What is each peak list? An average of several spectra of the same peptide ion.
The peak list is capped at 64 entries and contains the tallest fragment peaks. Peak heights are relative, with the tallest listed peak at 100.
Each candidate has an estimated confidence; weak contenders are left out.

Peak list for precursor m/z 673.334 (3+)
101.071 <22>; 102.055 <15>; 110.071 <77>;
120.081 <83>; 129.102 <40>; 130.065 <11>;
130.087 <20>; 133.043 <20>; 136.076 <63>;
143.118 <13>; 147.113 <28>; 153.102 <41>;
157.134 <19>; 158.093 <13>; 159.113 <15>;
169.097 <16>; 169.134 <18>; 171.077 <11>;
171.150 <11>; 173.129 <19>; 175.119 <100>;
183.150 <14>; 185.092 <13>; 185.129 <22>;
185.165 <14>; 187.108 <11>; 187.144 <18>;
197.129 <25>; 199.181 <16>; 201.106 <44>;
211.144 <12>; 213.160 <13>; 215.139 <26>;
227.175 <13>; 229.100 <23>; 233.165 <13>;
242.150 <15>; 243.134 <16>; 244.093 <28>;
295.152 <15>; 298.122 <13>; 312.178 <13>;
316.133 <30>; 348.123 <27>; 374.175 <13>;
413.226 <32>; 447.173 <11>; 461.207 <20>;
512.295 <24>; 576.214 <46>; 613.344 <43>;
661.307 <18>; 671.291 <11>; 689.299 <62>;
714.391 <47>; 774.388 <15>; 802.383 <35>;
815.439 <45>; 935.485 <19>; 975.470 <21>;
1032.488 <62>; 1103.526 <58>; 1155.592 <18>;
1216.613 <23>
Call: PMSMELLLAGC[+57.0215]TTTVTHR
Assignment confidence: 0.99
Modifications: carbamidomethylation on C11; Molecular formula: C84H144N24O27S3; Calculated monoisotopic mass: 2016.9795 Da; Share of listed intensity explained: 64%; Bond coverage: 16 of 17
Peak annotations: 102.055 = immonium E; 110.071 = immonium H; 133.043 = immonium C(cam); 157.134 = internal LA-28; 158.093 = y(1)-17; 175.119 = y(1); 185.129 = internal LA; 199.181 = internal LL-28; 201.106 = a(2); 215.139 = internal EL-28; 227.175 = internal LL; 229.100 = b(2); 242.150 = internal LAG; 243.134 = internal EL; 295.152 = y(2)-17; 298.122 = b(3)-18; 312.178 = y(2); 316.133 = b(3); 348.123 = internal SME; 374.175 = internal MEL; 413.226 = y(3); 447.173 = b(4); 461.207 = internal SMEL; 512.295 = y(4); 576.214 = b(5); 613.344 = y(5); 661.307 = a(6); 671.291 = b(6)-18; 689.299 = b(6); 714.391 = y(6); 774.388 = a(7); 802.383 = b(7); 815.439 = y(7); 975.470 = y(8); 1032.488 = y(9); 1103.526 = y(10); 1216.613 = y(11)

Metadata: Sampled organism(s): Escherichia coli. The data were collected using HCD fragmentation.